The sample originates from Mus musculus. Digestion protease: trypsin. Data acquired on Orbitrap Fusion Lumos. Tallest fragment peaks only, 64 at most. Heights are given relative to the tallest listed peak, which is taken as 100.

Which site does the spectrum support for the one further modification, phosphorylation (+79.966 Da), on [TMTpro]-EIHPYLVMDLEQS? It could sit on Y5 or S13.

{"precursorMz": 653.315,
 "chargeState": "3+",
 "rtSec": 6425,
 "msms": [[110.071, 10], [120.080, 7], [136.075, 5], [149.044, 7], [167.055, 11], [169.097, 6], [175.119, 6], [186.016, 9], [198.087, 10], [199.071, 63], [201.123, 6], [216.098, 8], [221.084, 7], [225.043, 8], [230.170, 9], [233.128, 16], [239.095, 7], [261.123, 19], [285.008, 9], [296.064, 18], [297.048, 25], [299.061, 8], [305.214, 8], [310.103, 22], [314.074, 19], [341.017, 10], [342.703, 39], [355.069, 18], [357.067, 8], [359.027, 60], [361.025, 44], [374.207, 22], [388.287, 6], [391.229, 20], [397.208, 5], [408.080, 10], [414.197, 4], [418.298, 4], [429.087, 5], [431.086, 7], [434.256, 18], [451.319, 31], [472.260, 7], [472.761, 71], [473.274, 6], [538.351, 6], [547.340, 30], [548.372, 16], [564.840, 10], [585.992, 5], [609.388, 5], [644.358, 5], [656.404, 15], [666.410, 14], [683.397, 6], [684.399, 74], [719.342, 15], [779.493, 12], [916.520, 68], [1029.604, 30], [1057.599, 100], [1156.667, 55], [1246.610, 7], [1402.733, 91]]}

The observation of b5²⁺ at 472.761, b6 at 1057.599 and b9 at 1402.733 is consistent with S13 and inconsistent with Y5. The site is S13: [TMTpro]-EIHPYLVMDLEQS[Phospho].

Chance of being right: 99%
Peak assignments: 110.07 [H immonium] | 136.08 [Y immonium] | 186.02 [y1] | 216.10 [y2-H3PO4] | 233.13 [internal PY-CO] | 261.12 [internal PY] | 296.06 [y2-H2O] | 297.05 [y2-NH3] | 305.21 [tag ion] | 314.07 [y2] | 342.70 [b3²⁺] | 374.21 [internal PYL] | 391.23 [b4²⁺] | 434.26 [b1] | 472.76 [b5²⁺] | 473.27 [internal PYLV] | 547.34 [b2] | 644.36 [b8²⁺] | 656.40 [a3] | 684.40 [b3] | 719.34 [internal PYLVMD] | 1029.60 [a6] | 1057.60 [b6] | 1156.67 [b7] | 1402.73 [b9]